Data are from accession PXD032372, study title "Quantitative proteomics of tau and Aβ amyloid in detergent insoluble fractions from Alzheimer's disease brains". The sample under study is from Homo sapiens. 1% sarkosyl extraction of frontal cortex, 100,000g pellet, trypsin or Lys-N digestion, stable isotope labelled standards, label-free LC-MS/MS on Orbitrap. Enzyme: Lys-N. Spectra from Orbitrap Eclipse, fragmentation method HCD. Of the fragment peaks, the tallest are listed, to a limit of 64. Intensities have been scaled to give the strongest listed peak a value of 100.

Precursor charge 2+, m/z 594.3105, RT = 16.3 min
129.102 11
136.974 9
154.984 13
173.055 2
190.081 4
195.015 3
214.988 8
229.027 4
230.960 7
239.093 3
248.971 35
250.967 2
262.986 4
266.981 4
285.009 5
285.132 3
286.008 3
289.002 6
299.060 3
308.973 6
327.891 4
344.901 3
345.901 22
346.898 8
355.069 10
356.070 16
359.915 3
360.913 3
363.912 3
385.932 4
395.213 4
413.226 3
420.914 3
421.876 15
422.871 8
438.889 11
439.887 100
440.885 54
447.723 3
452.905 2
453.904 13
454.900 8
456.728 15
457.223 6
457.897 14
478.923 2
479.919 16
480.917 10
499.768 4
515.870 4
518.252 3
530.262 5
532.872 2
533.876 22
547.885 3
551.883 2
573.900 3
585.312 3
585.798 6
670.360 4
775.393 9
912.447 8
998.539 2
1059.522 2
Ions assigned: 173.055 -> y2-NH3 | 190.081 -> y2 | 395.213 -> b3-H2O | 413.226 -> b3 | 447.723 -> y9-H2O²⁺ | 456.728 -> y9²⁺ | 499.768 -> b9²⁺ | 518.252 -> y5 | 530.262 -> y10²⁺ | 585.312 -> p-H2O²⁺ | 585.798 -> p-NH3²⁺ | 670.360 -> b6 | 775.393 -> y8 | 912.447 -> y9 | 998.539 -> b9 | 1059.522 -> y10
Suggested sequence: KFHGTVKAENG
Match confidence: fairly confident
Also possible: none in contention
Formula: C52H82N16O16
Theoretical neutral mass: 1186.6095 Da
Intensity explained: 13%
Cleavages seen: 5 of 10
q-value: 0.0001
Source protein: Glyceraldehyde-3-phosphate dehydrogenase (GAPDH, P04406)
Residues: 55-65
Neutral mass: 1186.606 Da